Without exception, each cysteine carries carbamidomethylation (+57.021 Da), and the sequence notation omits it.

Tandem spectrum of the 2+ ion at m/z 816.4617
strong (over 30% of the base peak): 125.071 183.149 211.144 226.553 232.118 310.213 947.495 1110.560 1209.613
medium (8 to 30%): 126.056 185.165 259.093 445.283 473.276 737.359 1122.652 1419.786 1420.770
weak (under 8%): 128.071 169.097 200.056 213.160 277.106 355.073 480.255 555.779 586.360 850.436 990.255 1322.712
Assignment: IVPIVYPIGAEASFR
Confidence: very strong
Mods: none
Calculated monoisotopic mass: 1630.9083 Da
Precursor mass error: +0.3 ppm
Matched intensity: 56%
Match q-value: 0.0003
Labelled peaks:
480.255,y4
737.359,y7
850.436,y8
947.495,y9
1110.560,y10
555.779,y10 2+
1209.613,y11
1322.712,y12
213.160,b2
310.213,b3
185.165,a2
183.149,int. PI-CO
211.144,int. PI
473.276,int. PIVY

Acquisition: Organism: Fervidobacterium pennivorans DSM 9078. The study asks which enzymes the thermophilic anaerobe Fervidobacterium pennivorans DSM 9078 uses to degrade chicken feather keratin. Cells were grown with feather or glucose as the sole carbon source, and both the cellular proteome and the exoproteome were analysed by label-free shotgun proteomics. Experimental condition: strain: DSM 9078; genome: CP003260. The peptides result from digestion with trypsin. The instrument was Orbitrap Exploris 480.